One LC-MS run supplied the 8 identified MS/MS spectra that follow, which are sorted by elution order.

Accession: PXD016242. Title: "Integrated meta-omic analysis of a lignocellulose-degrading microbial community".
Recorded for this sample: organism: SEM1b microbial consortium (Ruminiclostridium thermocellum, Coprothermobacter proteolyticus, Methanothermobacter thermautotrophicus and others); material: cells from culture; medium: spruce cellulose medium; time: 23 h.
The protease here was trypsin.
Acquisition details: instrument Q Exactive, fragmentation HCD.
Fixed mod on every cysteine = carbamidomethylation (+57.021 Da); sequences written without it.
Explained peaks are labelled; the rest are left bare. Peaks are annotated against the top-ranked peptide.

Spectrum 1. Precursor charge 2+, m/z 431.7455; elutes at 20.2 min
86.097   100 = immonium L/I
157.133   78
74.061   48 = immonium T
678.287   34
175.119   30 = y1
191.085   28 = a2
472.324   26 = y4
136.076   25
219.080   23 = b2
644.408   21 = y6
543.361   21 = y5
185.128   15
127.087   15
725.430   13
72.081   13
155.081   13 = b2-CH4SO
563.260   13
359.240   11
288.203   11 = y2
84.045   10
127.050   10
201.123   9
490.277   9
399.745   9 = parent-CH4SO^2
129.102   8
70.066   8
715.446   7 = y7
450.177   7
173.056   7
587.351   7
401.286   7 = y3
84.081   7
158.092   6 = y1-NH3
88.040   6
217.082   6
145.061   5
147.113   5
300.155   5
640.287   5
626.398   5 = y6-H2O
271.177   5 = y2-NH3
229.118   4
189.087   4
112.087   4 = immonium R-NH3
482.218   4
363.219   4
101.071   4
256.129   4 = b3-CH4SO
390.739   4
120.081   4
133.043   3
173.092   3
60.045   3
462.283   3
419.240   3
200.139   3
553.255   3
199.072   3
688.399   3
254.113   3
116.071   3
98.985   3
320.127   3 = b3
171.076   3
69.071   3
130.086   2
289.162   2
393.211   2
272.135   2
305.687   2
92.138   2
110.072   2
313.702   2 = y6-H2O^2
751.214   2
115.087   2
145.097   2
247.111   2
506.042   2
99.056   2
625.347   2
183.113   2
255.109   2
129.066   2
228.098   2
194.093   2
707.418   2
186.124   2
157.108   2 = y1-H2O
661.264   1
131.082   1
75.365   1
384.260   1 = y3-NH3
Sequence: M[+15.9949]ATAAILR (prob. 95%)
PTMs: oxidation on M1
Theoretical neutral mass: 861.4742 Da
Share of listed intensity explained: 46%
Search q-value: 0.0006
Observed mass: 861.476 Da

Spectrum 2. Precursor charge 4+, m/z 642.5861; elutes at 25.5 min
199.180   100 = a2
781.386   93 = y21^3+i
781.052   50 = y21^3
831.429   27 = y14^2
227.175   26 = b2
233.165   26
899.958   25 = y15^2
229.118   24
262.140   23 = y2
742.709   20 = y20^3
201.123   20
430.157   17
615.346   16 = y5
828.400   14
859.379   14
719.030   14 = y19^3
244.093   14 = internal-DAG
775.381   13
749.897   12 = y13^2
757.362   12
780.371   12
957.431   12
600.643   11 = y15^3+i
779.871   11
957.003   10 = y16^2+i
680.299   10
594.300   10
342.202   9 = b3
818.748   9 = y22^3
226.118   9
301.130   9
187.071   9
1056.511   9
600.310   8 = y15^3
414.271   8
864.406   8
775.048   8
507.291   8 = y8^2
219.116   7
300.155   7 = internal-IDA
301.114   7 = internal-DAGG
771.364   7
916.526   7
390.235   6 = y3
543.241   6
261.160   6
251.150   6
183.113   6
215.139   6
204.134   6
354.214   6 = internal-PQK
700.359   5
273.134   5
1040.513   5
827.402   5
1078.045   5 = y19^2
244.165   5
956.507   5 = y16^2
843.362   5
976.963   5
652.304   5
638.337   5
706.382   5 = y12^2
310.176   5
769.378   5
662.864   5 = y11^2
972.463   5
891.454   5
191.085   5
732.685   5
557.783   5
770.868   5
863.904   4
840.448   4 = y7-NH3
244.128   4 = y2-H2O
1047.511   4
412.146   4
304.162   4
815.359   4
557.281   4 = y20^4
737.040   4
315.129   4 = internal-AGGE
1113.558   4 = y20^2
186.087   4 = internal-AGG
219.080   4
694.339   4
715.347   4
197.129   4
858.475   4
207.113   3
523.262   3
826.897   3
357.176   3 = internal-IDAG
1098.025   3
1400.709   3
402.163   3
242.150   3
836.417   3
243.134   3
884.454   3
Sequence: IIDAGGEIHYSSPVDRIEPQKDK (prob. 99%)
PTMs: none
Theoretical neutral mass: 2566.3027 Da
Share of listed intensity explained: 54%
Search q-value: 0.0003
Protein: Amine oxidase (Cthe_2149, A3DHC3)
Organism: Acetivibrio thermocellus
Observed mass: 2566.315 Da

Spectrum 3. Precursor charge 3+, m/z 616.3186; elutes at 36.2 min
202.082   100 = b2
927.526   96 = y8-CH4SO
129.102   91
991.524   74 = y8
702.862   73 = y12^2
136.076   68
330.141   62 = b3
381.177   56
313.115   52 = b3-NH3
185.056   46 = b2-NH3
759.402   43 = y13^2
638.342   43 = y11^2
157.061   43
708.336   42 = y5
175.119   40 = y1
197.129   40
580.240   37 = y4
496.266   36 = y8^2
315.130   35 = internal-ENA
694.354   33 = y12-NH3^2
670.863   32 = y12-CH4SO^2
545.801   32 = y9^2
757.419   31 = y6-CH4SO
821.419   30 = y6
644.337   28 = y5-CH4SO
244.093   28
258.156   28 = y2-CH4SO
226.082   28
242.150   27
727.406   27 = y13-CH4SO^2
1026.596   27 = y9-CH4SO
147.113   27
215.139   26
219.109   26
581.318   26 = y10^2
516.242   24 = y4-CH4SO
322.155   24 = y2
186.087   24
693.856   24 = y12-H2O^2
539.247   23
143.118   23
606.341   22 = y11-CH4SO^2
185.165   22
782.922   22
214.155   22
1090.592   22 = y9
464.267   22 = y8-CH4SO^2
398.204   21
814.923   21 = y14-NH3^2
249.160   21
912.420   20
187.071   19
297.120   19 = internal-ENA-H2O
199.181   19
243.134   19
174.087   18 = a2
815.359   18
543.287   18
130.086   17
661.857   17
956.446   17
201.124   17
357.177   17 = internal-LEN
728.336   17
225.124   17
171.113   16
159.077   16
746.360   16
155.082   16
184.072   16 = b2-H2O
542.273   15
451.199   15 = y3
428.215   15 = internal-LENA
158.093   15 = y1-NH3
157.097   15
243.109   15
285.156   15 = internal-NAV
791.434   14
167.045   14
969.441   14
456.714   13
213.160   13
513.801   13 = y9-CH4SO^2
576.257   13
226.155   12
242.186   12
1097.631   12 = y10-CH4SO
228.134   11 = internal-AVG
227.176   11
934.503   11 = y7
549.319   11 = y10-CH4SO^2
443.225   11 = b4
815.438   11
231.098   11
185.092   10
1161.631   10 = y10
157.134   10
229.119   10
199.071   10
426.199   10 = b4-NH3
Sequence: SNQLENAVGLLKEEM[+15.9949]R (prob. 99%)
PTMs: oxidation on M15
Theoretical neutral mass: 1845.9255 Da
Share of listed intensity explained: 56%
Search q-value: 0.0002
Protein: Methylenetetrahydrofolate--tRNA-(uracil-5-)-methyltransferase TrmFO (trmFO, A3DCM0)
Organism: Acetivibrio thermocellus
Observed mass: 1845.934 Da

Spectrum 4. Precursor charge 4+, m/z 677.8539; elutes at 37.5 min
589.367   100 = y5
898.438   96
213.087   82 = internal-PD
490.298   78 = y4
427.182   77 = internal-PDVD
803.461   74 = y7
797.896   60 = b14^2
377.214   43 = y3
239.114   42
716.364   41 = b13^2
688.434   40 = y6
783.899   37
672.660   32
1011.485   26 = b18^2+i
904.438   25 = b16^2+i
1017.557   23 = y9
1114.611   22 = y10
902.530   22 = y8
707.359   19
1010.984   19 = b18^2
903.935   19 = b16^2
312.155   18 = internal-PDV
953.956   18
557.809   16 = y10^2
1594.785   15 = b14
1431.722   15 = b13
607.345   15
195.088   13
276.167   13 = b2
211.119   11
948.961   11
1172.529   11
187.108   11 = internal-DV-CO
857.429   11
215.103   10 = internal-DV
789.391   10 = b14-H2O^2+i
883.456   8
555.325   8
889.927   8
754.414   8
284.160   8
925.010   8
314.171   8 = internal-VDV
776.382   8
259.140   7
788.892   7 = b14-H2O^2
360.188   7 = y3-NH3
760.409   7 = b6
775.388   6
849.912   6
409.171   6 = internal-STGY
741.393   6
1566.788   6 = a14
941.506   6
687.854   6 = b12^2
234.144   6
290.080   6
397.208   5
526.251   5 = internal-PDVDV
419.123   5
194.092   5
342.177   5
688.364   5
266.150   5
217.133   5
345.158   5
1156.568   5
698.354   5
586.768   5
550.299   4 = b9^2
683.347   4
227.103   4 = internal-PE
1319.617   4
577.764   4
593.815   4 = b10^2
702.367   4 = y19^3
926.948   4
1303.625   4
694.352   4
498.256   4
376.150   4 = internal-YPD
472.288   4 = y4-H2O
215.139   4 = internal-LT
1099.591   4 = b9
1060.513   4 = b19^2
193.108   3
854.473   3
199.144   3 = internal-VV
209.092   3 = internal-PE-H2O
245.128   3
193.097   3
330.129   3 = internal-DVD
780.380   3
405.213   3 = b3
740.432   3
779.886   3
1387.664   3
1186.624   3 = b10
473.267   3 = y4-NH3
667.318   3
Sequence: KFEAQRPELSSTGYPDVDVVLTTR (prob. 99%)
PTMs: none
Theoretical neutral mass: 2707.3817 Da
Share of listed intensity explained: 65%
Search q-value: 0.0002
Protein: Hydrogenase, Fe-only (Cthe_0342, A3DCA1)
Organism: Acetivibrio thermocellus
Observed mass: 2707.386 Da

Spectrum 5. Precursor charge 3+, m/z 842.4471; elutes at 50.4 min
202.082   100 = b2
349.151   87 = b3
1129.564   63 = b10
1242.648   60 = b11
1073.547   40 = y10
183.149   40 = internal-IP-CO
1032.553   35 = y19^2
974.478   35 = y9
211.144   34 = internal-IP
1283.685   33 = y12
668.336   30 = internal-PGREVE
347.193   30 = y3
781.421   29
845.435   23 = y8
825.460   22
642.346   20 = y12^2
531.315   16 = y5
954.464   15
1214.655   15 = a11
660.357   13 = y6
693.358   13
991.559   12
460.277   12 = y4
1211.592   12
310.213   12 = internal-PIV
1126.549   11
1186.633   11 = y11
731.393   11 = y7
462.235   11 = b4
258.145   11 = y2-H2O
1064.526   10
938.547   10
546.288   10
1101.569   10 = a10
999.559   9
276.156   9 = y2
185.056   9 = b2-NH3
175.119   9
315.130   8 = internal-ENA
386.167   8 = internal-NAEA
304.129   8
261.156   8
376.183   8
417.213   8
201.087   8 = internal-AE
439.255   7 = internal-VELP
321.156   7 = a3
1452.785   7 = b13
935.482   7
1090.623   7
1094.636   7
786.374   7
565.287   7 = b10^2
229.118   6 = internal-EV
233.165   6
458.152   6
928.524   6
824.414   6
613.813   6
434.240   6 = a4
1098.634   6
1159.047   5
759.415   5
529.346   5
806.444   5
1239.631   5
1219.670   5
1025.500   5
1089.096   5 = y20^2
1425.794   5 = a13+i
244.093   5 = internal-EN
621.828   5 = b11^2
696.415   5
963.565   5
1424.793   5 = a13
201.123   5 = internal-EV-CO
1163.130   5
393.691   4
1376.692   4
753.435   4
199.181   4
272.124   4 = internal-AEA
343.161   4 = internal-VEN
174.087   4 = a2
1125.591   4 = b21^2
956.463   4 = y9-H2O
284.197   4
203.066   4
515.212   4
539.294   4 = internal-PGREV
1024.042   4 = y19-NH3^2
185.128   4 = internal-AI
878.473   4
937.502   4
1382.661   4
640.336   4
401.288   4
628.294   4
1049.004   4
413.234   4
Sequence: SNFIPGREVELPIVENAEAIAEK (prob. 99%)
PTMs: none
Theoretical neutral mass: 2524.3173 Da
Share of listed intensity explained: 71%
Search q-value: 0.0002
Protein: Methyl-coenzyme M reductase II subunit beta (mrtB, P21111)
Organism: Methanothermobacter thermautotrophicus
Observed mass: 2524.319 Da

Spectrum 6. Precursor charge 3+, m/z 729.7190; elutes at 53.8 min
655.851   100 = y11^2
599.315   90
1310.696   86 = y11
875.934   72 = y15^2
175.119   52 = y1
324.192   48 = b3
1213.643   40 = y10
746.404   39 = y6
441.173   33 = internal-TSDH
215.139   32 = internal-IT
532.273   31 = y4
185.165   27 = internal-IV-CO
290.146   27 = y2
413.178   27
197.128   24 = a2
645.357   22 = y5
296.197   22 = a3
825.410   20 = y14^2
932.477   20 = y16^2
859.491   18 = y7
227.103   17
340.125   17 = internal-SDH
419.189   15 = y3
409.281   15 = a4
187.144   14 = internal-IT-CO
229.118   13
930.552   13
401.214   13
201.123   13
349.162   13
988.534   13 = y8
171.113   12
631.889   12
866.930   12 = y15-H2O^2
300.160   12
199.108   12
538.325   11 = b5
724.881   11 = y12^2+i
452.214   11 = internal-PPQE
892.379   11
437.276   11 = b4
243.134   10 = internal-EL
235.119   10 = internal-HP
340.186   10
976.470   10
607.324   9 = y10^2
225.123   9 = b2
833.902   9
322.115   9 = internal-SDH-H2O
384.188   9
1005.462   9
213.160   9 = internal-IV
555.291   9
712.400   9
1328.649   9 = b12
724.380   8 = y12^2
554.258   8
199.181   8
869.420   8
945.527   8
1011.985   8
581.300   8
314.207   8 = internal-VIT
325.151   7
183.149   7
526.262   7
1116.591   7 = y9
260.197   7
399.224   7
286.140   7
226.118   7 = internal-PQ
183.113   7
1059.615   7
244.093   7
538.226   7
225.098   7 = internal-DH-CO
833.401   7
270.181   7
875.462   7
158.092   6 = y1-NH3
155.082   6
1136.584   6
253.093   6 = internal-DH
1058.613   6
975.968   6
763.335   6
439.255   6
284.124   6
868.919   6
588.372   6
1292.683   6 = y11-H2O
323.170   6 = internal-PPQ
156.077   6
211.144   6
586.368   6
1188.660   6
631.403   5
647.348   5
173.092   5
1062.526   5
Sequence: [-17.0265]-QIVITSDHPPQELTLLEDR (prob. 99%)
PTMs: cyclisation to pyroglutamate on the N-terminus
Theoretical neutral mass: 2186.1219 Da
Share of listed intensity explained: 63%
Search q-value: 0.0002
Protein: Chromosomal replication initiator protein DnaA (dnaA, B5Y6N7)
Organism: Coprothermobacter proteolyticus
Observed mass: 2186.135 Da

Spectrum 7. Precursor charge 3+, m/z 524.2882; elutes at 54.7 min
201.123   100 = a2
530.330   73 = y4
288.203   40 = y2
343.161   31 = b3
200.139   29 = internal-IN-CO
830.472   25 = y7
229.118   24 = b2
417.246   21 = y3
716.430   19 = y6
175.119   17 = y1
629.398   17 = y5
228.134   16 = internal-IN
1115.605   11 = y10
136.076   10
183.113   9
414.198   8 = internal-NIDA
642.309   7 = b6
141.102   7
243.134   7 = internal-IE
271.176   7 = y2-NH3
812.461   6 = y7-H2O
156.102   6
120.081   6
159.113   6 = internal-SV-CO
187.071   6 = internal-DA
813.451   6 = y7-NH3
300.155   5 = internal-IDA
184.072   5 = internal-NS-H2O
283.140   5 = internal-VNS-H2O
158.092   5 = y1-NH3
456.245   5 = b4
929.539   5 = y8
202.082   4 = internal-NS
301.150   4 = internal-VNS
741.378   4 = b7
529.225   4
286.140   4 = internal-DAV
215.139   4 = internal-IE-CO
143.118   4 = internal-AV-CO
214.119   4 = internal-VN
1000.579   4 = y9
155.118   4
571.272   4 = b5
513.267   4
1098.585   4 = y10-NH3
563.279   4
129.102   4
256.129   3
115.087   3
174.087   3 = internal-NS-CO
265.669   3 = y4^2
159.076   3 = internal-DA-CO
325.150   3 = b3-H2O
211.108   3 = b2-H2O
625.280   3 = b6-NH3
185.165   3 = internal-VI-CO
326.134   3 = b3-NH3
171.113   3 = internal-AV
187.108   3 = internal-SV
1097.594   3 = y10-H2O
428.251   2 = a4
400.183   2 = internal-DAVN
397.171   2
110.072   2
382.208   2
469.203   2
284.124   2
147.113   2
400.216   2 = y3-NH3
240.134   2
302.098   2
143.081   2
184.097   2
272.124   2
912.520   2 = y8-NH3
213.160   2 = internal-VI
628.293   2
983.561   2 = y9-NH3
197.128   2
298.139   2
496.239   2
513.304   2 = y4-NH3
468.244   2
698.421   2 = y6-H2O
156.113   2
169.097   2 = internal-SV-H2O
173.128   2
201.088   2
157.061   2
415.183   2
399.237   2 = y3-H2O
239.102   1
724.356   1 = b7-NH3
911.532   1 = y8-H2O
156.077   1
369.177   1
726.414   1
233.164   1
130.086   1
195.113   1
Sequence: DINIDAVNSVIEIR (prob. 99%)
PTMs: none
Theoretical neutral mass: 1569.8362 Da
Share of listed intensity explained: 84%
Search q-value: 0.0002
Protein: YvlB/LiaX N-terminal domain-containing protein (Cthe_2130, A3DHA6)
Organism: Acetivibrio thermocellus
Observed mass: 1569.843 Da

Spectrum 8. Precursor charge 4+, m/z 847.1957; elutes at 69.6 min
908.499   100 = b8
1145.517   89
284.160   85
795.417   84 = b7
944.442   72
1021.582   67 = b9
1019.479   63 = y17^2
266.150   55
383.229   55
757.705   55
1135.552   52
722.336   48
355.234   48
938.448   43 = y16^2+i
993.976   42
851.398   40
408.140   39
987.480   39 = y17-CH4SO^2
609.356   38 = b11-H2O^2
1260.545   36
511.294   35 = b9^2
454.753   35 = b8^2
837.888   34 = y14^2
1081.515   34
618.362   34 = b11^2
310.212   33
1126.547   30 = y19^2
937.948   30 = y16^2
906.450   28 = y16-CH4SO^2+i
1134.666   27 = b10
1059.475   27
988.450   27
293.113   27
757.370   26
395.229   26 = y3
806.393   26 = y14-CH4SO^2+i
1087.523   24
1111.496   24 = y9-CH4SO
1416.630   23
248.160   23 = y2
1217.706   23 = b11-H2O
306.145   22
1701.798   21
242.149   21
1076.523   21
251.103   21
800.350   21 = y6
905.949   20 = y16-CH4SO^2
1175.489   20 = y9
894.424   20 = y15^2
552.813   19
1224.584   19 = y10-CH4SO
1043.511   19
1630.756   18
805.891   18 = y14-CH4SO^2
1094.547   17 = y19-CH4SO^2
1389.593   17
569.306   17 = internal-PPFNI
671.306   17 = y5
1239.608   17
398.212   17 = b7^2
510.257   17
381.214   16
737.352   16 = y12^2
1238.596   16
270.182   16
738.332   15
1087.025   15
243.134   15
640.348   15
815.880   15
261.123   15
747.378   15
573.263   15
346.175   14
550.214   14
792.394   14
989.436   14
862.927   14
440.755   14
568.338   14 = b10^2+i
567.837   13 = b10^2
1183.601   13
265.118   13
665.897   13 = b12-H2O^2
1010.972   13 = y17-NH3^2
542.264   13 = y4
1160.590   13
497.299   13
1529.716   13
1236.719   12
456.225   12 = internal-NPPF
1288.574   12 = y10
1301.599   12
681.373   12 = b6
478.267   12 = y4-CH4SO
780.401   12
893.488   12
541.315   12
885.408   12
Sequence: KPNPPFNILITLYSISNGKIDM[+15.9949]IEEM[+15.9949]FTK (prob. 99%)
PTMs: oxidation on M22 and oxidation on M26
Theoretical neutral mass: 3384.7349 Da
Share of listed intensity explained: 42%
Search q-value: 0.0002
Protein: Lysine--tRNA ligase (lysS, A3DJ85)
Organism: Acetivibrio thermocellus
Observed mass: 3384.754 Da